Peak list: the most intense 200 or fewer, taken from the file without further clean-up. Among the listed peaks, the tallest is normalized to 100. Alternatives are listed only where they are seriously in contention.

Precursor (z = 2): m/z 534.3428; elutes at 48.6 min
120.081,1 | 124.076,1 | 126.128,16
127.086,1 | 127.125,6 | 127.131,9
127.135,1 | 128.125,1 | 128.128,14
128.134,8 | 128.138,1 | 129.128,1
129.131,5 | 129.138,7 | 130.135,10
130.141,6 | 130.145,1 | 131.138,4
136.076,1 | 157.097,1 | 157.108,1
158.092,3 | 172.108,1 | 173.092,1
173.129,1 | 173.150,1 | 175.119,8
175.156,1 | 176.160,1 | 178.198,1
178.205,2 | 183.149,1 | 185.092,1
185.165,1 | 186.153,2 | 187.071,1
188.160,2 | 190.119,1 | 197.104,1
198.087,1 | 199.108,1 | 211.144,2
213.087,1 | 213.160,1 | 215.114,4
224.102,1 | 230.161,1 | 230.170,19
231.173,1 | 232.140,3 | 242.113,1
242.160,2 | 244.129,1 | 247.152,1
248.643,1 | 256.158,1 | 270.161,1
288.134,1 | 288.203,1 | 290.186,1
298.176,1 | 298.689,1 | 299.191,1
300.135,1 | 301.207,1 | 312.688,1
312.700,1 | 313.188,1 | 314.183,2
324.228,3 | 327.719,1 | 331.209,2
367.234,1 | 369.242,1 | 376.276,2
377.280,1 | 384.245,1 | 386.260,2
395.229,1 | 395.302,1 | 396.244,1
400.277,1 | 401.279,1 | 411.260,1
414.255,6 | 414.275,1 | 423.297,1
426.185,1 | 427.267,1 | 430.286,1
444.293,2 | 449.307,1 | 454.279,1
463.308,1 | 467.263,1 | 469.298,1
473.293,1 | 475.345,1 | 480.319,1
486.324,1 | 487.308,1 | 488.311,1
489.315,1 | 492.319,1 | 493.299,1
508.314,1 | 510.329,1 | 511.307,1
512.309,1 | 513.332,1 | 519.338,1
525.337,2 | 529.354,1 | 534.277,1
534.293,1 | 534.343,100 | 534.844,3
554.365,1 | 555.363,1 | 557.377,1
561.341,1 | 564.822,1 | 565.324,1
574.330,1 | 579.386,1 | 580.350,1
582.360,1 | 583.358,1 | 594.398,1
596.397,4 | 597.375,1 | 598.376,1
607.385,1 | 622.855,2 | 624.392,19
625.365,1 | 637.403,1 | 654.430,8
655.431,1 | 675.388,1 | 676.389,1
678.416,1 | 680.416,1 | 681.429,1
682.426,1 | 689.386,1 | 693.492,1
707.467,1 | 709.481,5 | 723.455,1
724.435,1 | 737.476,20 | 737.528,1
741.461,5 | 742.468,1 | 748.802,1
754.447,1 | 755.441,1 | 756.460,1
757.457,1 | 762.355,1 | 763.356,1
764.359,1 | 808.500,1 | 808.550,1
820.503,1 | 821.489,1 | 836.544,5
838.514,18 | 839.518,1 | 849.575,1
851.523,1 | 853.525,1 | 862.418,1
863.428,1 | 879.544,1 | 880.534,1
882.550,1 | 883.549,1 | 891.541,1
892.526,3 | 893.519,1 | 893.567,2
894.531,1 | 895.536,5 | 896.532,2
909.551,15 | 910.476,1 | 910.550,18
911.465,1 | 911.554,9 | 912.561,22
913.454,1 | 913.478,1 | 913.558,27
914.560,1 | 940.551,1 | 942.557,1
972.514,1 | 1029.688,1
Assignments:
y1 +R 175.12
y2 +G 232.14
y3 +V 331.21
y4 +L 444.29
y5 +L 557.38
y6 +P 654.43
y6 2+ 327.72
y7 +S 741.46
b2 +(tmt)-PS 414.26
b3 +P 511.31
b4 +L 624.39
b5 +L 737.48
b6 +V 836.54
b7 +G 893.57
y1-H2O 157.11
y1-NH3 158.09
y2-NH3 215.11
y3-NH3 314.18
y4-NH3 427.27
y6-NH3 637.40
y7-H2O 723.46
y7-NH3 724.44
b2-H2O 396.24
b3-H2O 493.30
a2 386.26
a4 596.40
a5 709.48
a6 808.55
precursor-H2O 2+ 525.34
precursor 2+ 534.34
internal SPL 298.18
internal PLL 324.23
internal SPLL 411.26
internal PLLV 423.30
internal PLLVG 480.32
intact tag 230.17
tag reporter 126.13
tag reporter 127.13
tag reporter 127.13
tag reporter 127.14
tag reporter 128.13
tag reporter 128.13
tag reporter 128.13
tag reporter 128.14
tag reporter 129.13
tag reporter 129.13
tag reporter 129.14
tag reporter 130.14
tag reporter 130.14
tag reporter 130.15
tag reporter 131.14
intact tag iso1 231.17
precursor 2+ iso1 534.84
y6 iso1 655.43
y7 iso1 742.47
Proposed sequence: (tmt)-PSPLLVGR, 99%
Mods: a TMT 6/10/11-plex tag on the N-terminus | Precursor error: +0.8 ppm | Share of listed intensity explained: 63% | Bond coverage: 7 of 7 | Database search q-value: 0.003 | Order not shown by the fragments: none

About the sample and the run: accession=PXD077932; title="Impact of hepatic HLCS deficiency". The material is from Mus musculus. enzyme=trypsin. Fragmentation by HCD; spectra measured on Orbitrap Fusion Lumos.